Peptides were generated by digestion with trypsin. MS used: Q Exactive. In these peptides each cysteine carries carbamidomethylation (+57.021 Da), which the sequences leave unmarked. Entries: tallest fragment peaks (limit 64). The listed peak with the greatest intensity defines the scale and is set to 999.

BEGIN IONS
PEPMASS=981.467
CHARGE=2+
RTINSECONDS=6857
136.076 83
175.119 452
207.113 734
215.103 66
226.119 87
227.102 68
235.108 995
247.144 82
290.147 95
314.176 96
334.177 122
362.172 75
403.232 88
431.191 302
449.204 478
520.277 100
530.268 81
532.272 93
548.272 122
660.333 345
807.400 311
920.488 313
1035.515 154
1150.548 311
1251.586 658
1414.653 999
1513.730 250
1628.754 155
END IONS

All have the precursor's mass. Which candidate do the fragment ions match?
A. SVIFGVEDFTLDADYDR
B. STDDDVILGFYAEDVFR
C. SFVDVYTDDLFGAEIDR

C
Compare the matched b and y ions: 2 for A, 1 for B and 17 for C.

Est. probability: 90%
Labelled peaks: 175.119 -> y1, 290.147 -> y2, 403.232 -> y3, 532.272 -> y4, 660.333 -> y6, 807.400 -> y7, 920.488 -> y8, 1035.515 -> y9, 1150.548 -> y10, 1251.586 -> y11, 1414.653 -> y12, 1513.730 -> y13, 1628.754 -> y14, 235.108 -> b2, 334.177 -> b3, 449.204 -> b4, 548.272 -> b5, 431.191 -> b4-H2O, 530.268 -> b5-H2O, 207.113 -> a2, 520.277 -> a5, 215.103 -> VD internal, 247.144 -> FV internal, 362.172 -> FVD internal, 136.076 -> Y immonium